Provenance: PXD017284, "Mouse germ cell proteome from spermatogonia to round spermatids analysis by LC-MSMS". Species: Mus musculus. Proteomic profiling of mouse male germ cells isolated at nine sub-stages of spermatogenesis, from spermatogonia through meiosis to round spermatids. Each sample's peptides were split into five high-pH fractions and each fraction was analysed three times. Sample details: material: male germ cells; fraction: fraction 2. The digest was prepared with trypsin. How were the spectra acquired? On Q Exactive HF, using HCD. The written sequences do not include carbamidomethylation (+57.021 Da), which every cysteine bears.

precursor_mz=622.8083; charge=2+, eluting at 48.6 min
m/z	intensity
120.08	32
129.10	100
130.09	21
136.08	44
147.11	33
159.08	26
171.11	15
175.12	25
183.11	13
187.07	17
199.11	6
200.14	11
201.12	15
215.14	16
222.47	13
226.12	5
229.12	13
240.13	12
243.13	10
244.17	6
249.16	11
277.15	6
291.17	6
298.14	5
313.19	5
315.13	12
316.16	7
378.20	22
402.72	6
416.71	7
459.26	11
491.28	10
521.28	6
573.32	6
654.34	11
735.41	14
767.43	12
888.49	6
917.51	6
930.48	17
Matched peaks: y(1) +K (147.11), y(3) +GS (291.17), y(4) +S (378.20), y(5) +L (491.28), y(6) +Y (654.34), y(7) +L (767.43), y(8) +Y (930.48), b(2) +DA (187.07), b(3) +Q (315.13), y(1)-H2O (129.10), y(1)-NH3 (130.09), a(2) (159.08), imm Y (136.08)
Candidate: DAQYLYLSGSK
Assignment confidence: firm, 99%
Formula: C56H85N13O19
Calculated monoisotopic mass: 1243.6085 Da
Precursor error: -5.2 ppm
Intensity explained: 54%
Cleavages seen: 8 of 10
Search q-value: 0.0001
Protein match: tRNA wybutosine-synthesizing protein 5 (Tyw5, A2RSX7)
Protein's organism: Mus musculus
Precursor neutral mass: 1243.602 Da